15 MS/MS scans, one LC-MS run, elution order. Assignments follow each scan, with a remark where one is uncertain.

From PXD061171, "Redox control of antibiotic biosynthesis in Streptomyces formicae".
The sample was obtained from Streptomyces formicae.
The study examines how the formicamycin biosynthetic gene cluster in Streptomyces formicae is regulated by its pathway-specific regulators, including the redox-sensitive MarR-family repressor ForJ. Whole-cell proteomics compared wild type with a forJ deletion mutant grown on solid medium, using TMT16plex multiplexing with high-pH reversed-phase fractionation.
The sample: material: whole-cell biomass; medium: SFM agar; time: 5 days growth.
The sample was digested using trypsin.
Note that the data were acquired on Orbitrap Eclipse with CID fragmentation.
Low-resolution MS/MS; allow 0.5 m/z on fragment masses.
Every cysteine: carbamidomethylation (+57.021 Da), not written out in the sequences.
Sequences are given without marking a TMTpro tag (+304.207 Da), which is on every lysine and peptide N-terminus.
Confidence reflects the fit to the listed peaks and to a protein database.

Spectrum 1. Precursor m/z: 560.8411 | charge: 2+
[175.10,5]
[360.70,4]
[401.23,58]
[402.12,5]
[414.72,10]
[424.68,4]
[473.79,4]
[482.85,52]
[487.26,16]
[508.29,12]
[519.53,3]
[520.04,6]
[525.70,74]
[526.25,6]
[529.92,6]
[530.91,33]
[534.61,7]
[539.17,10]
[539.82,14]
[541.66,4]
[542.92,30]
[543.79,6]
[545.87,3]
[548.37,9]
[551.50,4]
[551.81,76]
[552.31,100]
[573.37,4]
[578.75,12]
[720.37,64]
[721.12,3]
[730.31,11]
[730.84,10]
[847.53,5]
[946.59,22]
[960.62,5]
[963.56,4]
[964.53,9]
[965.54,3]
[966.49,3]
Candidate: unidentified

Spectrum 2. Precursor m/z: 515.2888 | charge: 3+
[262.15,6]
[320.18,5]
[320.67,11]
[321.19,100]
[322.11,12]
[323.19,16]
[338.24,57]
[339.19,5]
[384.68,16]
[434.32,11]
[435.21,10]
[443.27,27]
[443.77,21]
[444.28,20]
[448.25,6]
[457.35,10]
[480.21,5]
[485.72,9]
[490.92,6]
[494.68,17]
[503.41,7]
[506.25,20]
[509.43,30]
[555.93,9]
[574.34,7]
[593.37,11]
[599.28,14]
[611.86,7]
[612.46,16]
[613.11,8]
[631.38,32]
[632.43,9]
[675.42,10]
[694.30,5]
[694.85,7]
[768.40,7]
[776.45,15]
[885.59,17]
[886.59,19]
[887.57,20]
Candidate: ELQTHGSAGLAR
Match probability: 99%
Precursor error: +0.4 ppm
Share of listed intensity explained: 36%
Bond coverage: 6 of 11
Marked peaks:
y6 574.34
y7 631.38
y8 768.40
y8++ 384.68
b1 434.32
b3 675.42
b3++ 338.24
b4 776.45
b5++ 457.35
b6++ 485.72
b9++ 593.37
y11++ or b8-H2O++ 555.93
precursor-H2O+++ 509.43
y7 13C 632.43

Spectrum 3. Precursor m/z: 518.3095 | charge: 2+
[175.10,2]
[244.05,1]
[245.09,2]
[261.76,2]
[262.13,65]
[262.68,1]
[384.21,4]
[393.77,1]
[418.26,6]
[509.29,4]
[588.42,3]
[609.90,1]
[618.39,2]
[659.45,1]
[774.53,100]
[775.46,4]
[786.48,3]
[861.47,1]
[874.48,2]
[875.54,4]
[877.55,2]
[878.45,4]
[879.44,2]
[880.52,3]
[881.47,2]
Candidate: LVAADSR
Match probability: 75%
Marked peaks:
y1 175.10
y2 262.13
y6 618.39
b1 418.26
b3 588.42
b4 659.45
b5 774.53
b6 861.47
y2-NH3 245.09
precursor-H2O++ 509.29
b5 13C 775.46

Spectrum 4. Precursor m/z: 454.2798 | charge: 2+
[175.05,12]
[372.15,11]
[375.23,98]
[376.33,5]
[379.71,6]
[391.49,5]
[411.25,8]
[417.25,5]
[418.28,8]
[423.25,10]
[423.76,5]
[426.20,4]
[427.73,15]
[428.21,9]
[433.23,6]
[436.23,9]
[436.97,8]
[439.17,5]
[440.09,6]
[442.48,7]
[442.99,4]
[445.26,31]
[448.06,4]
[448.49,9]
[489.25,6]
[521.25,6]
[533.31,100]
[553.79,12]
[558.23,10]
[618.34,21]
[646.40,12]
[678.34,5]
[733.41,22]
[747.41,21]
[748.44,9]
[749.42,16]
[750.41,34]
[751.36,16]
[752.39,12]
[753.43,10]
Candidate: unidentified

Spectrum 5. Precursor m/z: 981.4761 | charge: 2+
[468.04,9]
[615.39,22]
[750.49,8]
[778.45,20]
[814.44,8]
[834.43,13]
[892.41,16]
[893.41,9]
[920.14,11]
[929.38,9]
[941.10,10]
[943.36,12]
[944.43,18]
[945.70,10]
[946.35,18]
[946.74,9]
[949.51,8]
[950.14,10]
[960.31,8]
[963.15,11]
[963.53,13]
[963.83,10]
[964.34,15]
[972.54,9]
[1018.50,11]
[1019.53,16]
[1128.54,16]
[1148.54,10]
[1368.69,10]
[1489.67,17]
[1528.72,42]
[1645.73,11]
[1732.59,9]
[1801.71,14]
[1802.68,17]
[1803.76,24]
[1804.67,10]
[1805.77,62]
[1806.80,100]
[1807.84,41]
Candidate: no reliable match

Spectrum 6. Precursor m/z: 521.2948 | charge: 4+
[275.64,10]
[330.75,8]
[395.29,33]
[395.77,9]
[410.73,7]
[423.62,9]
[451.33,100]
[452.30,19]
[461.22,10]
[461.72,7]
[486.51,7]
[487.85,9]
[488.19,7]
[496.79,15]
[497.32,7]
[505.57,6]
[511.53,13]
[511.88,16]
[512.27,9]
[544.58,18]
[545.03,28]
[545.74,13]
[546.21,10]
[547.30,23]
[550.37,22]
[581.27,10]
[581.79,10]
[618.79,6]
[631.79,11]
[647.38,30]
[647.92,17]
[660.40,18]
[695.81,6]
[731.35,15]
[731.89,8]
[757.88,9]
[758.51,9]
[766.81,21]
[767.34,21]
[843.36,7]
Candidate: LELEGDEATGAAAVK
Match probability: 99%
Precursor error: -0.0 ppm
Share of listed intensity explained: 60%
Bond coverage: 10 of 14
Marked peaks:
y1 451.33
y2 550.37
y2++ 275.64
y6++ 410.73
y7++ 461.22
y8++ 496.79
y10++ 618.79
y11++ 647.38
b2 547.30
b4++ 395.29
b8++ 581.79
b9++ 631.79
b11++ 695.81
b12++ 731.35
b13++ 766.81
b13-H2O++ 757.88
b3 or b10++ 660.40
y1 13C 452.30

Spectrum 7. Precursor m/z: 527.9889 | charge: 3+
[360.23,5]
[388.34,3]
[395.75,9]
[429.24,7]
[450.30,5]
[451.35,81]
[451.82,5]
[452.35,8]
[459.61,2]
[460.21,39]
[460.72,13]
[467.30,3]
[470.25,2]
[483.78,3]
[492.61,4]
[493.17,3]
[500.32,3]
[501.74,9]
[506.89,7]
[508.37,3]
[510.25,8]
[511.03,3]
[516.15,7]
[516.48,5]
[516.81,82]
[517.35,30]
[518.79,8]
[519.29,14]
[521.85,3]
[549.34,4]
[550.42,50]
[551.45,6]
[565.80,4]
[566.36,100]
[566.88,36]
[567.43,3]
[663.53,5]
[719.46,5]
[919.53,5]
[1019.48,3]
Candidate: M[Oxidation]PAVAELVK
Match probability: 99%
Precursor error: -0.5 ppm
Share of listed intensity explained: 49%
Bond coverage: 7 of 8
Marked peaks:
y1 451.35
y2 550.42
y3 663.53
y8++ 565.80
b2 549.34
b4 719.46
b4++ 360.23
b5++ 395.75
b6 919.53
b6++ 460.21
b7++ 516.81
y2 13C 551.45

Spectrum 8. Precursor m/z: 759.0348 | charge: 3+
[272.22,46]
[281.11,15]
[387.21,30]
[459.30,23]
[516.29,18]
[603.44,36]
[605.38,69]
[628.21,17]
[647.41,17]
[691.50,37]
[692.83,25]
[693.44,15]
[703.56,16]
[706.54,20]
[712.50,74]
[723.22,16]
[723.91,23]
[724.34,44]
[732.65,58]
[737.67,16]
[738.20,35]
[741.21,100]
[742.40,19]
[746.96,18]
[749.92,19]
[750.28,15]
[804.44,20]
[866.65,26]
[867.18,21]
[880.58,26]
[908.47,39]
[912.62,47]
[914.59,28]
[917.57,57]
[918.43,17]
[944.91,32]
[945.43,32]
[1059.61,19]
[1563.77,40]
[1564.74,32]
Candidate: no confident match

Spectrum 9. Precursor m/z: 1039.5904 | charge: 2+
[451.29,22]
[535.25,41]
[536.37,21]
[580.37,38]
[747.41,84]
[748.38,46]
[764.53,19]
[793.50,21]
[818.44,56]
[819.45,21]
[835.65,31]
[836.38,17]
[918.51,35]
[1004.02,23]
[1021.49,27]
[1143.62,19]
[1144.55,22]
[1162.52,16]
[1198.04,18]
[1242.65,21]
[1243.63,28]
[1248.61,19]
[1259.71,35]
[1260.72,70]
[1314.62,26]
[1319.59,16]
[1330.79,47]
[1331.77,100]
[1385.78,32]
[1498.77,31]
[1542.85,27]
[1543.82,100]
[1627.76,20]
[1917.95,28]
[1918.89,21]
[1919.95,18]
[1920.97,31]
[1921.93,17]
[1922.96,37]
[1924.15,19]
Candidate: no reliable match

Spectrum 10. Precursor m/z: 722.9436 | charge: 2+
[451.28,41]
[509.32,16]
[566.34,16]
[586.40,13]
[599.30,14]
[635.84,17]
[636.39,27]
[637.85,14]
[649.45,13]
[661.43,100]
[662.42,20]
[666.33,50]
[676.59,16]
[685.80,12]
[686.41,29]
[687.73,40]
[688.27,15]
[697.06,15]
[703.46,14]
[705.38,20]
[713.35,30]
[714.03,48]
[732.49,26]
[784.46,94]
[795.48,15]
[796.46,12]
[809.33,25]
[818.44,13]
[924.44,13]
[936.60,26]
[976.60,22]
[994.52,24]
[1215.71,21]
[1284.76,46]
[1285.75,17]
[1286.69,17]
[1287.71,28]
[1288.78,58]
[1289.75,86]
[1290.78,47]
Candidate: GFGFAPLK
Match probability: 99%
Precursor error: -0.6 ppm
Share of listed intensity explained: 39%
Bond coverage: 5 of 7
Marked peaks:
y1 451.28
y3 661.43
y4 732.49
y6 936.60
b2 509.32
b3 566.34
b4 713.35
b5 784.46
b7 994.52
b7-H2O 976.60
precursor-H2O++ 714.03
y3 13C 662.42

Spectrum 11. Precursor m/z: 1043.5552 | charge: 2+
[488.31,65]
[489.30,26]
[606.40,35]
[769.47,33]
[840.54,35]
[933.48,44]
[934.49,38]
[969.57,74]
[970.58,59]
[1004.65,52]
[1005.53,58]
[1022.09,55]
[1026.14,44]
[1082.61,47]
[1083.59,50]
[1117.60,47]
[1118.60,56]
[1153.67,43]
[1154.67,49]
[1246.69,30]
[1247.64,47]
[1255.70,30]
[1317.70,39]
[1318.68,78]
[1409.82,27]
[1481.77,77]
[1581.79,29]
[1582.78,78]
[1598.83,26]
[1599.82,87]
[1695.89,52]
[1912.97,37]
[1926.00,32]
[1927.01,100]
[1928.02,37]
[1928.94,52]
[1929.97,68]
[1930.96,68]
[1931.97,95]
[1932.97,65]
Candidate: SLTYAELATTAGDLAER
Match probability: 99%
Precursor error: +2.1 ppm
Share of listed intensity explained: 34%
Bond coverage: 8 of 16
Marked peaks:
y4 488.31
y9 933.48
y10 1004.65
y11 1117.60
y12 1246.69
y13 1317.70
y15 1581.79
b3 606.40
b4 769.47
b5 840.54
b6 969.57
b7 1082.61
b8 1153.67
b13 1598.83
b11-NH3 1409.82
y4 13C 489.30
b6 13C 970.58

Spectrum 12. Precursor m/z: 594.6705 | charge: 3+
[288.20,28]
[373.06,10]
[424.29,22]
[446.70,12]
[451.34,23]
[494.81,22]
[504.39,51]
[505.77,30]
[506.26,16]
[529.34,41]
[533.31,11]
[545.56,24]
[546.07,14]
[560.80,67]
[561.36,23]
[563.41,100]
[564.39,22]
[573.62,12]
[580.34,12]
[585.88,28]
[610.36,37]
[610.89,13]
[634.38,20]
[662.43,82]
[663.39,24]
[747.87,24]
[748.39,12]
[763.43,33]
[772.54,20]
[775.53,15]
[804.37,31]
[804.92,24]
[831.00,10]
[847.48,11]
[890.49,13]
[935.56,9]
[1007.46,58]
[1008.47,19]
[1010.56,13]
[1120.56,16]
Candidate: LTGSIGTWFRPSR
Match probability: 40%
Marked peaks:
y5 662.43
b8 1120.56
b9++ 634.38
b12++ 804.37
y8-H2O++ 494.81
a5 748.39
b8++ or y9++ 560.80

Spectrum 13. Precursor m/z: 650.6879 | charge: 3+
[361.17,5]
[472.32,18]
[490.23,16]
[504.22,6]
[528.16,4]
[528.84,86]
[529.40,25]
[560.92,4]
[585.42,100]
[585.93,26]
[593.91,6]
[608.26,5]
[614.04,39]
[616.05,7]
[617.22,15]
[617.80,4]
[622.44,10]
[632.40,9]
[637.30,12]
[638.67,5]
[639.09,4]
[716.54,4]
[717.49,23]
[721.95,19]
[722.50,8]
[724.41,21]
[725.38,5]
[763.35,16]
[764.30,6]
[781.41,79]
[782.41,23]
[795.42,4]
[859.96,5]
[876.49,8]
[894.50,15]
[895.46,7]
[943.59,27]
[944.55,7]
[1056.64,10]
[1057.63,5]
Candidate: LLADPELLGSFEEGR
Match probability: 99%
Precursor error: -0.6 ppm
Share of listed intensity explained: 82%
Bond coverage: 9 of 14
Marked peaks:
y3 361.17
y4 490.23
y5 637.30
y6 724.41
y7 781.41
y8 894.50
y9++ 504.22
y11++ 617.22
b4 717.49
b6 943.59
b7 1056.64
b7++ 528.84
b8++ 585.42
b9++ 614.04
b12++ 795.42
b13++ 859.96
y7-H2O 763.35
y8-H2O 876.49
b11-H2O++ 721.95
y4-H2O or b6++ 472.32
y6 13C 725.38
y7-H2O 13C 764.30
y7 13C 782.41
y8 13C 895.46
b6 13C 944.55
b7 13C 1057.63

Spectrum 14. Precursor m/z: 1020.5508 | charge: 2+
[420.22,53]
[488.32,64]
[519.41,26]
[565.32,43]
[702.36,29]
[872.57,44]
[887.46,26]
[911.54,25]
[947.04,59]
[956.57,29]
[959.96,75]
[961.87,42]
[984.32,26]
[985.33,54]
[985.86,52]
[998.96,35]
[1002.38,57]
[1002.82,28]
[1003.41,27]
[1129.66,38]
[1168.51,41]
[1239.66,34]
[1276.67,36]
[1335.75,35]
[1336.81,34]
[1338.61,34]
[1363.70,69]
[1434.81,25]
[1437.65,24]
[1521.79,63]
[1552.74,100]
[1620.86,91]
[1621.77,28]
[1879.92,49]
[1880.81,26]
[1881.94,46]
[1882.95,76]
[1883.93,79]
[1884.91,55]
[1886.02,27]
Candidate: DVSASFQEAVVDVLTR
Match probability: 99%
Precursor error: +0.5 ppm
Share of listed intensity explained: 48%
Bond coverage: 11 of 15
Marked peaks:
y4 488.32
y6 702.36
y8 872.57
y10 1129.66
y10++ 565.32
y11 1276.67
y12 1363.70
y13 1434.81
y14 1521.79
y15 1620.86
b1 420.22
b2 519.41
b6 911.54
b8 1168.51
b9 1239.66
b10 1338.61
b11 1437.65
b12 1552.74
y15 13C 1621.77

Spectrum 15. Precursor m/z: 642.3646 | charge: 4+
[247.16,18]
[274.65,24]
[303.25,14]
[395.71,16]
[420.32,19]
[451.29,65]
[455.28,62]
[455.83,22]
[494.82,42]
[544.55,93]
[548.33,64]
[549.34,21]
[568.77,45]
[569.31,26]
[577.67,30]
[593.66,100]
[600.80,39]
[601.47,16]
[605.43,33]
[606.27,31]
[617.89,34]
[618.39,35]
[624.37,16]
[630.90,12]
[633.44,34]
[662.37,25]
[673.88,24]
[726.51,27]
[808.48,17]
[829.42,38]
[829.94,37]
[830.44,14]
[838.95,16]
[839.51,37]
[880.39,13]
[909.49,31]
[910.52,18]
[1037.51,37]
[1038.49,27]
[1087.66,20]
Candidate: LFGSVTPADVASAIEAAGGPK
Match probability: 90%
Precursor error: -0.3 ppm
Share of listed intensity explained: 28%
Bond coverage: 6 of 20
Marked peaks:
y1 451.29
y2 548.33
y2++ 274.65
y3 605.43
y3++ 303.25
y4 662.37
y15++ 829.42
y16++ 880.39
b5 808.48
b6 909.49
y2 13C 549.34
b6 13C 910.52